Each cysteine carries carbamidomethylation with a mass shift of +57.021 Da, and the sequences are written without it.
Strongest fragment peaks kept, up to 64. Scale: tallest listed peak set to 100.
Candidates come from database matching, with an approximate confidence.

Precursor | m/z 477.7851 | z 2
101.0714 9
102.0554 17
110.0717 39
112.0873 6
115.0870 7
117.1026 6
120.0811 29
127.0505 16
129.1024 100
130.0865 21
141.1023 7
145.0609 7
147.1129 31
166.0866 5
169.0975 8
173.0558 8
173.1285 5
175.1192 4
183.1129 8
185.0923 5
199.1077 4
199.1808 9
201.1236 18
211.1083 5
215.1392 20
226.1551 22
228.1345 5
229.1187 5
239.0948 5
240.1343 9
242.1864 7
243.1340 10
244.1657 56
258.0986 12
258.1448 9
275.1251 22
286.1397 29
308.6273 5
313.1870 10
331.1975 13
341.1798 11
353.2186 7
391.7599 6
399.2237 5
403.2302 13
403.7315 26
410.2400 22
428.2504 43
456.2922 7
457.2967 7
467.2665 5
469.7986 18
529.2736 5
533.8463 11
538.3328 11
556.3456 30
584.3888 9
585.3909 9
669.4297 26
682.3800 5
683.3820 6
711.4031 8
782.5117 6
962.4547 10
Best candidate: GDLLKPSPK
Probability correct: 99%
Next best: -
Modifications: none
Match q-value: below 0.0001
Source protein: E3 ubiquitin-protein ligase RNF213 (Rnf213, E9Q555)
Observed mass: 953.556 Da
Order taken from the database: G1-D2
Labelled peaks:
y1-H2O: 129.1024
y2: 244.1657
y4: 428.2504
y1: 147.1129
y5: 556.3456
b3: 286.1397
y6: 669.4297
y4-H2O: 410.2400
y2-H2O: 226.1551
y1-NH3: 130.0865
y3: 331.1975
y5-H2O: 538.3328
y3-H2O: 313.1870
a3: 258.1448
b2: 173.0558
b7: 711.4031
a2: 145.0609
y7²⁺: 391.7599
y7: 782.5117
b4: 399.2237

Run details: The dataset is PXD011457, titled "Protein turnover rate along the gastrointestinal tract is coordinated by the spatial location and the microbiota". Derived from Mus musculus. Experimental condition: fraction: SAX fraction pH 11. The proteins underwent trypsin digestion. Precursor fragmentation: HCD.